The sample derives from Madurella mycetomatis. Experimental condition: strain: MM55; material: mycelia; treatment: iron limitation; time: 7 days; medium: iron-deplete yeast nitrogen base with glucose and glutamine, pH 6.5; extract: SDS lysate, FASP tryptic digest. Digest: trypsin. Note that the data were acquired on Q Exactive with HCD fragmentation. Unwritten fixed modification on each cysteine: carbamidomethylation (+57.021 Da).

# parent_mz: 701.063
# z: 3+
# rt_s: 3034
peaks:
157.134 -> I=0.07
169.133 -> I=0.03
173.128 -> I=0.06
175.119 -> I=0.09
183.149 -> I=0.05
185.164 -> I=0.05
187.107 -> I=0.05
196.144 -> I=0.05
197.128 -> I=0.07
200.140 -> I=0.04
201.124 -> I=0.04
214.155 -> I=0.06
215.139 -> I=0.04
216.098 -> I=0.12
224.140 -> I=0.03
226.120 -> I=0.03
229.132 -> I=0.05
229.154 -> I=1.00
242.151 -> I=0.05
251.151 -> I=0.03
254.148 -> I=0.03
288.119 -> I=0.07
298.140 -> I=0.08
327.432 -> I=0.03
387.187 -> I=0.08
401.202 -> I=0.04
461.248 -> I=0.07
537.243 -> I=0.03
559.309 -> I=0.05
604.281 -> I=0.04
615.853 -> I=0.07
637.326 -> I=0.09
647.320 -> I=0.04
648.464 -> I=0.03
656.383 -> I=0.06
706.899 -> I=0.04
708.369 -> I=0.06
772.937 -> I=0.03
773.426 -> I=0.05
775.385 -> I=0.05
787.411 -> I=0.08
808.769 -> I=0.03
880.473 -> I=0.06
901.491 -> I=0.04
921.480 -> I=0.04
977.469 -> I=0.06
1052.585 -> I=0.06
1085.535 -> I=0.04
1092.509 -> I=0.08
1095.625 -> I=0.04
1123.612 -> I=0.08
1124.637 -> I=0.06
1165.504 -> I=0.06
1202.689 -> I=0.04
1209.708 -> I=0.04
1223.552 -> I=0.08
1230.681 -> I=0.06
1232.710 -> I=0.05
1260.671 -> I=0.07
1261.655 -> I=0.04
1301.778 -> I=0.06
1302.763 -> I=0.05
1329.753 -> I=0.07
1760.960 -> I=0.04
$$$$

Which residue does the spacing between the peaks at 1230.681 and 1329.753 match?
The separation is 99.072, consistent with valine (V) at residue mass 99.068.

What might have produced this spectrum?
#1 VSEALHAGRPVIVTNTGGIPL - high, 99%

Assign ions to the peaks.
{"y2": 229.154, "int TN": 216.098, "b6": 637.326, "b4": 387.187, "b3-18": 298.140, "int SEA": 288.119, "b9^2": 461.248, "int PV": 197.128, "b13": 1329.753, "b12^2": 615.853, "b13-18^2": 656.383, "b12": 1230.681, "int VT-28": 173.128, "b18^2": 880.473, "b7": 708.369, "b2": 187.107, "b11^2": 559.309, "int VT": 201.124, "int SEAL": 401.202, "b9": 921.480, "b14-18^2": 706.899, "b15^2": 772.937, "int LH": 251.151, "int PV-28": 169.133}

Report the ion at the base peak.
At m/z 229.154: y2, corresponding to the last 2 residues (PL), charge 1+.

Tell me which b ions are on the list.
b2, b4, b6, b7, b9, b11, b12, b13, b15 and b18.

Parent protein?
Trehalose phosphorylase (MMYC01_207158, A0A175W0C2), residues 708 to 728.